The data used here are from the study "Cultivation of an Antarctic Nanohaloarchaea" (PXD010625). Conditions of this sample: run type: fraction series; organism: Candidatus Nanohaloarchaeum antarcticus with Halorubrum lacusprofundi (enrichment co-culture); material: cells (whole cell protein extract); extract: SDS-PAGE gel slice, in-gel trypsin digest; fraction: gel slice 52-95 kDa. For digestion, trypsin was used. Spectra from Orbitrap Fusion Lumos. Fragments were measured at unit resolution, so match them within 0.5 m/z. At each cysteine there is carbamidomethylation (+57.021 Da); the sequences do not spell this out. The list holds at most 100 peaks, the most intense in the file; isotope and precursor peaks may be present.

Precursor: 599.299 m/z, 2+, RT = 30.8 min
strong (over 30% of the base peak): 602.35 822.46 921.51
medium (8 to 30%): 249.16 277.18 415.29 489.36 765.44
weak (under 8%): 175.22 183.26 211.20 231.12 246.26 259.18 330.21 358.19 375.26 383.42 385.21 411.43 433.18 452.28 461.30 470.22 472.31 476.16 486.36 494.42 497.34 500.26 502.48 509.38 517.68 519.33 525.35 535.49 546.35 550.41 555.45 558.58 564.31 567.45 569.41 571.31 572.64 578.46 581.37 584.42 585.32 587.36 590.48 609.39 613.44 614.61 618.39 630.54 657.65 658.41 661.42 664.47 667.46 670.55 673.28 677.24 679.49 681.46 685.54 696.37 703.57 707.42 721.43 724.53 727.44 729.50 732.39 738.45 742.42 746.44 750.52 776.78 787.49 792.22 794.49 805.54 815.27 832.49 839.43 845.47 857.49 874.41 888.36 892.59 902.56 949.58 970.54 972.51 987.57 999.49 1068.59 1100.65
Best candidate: EFVGYLNEAR
ID confidence: 99%
Modifications: none | Elemental formula: C54H80N14O17 | Monoisotopic mass: 1196.5826 Da | Share of listed intensity explained: 58% | Bonds covered: 8 of 9 | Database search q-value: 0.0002
Marked peaks:
ion	m/z
y1	175.22
y2	246.26
a2	249.16
b2-H2O	259.18
b2	277.18
y3	375.26
b4-H2O	415.29
b4	433.18
y8^2	461.30
y4-NH3	472.31
y4	489.36
y5-NH3	585.32
precursor-H2O^2	590.48
y5	602.35
y6	765.44
y7	822.46
y8	921.51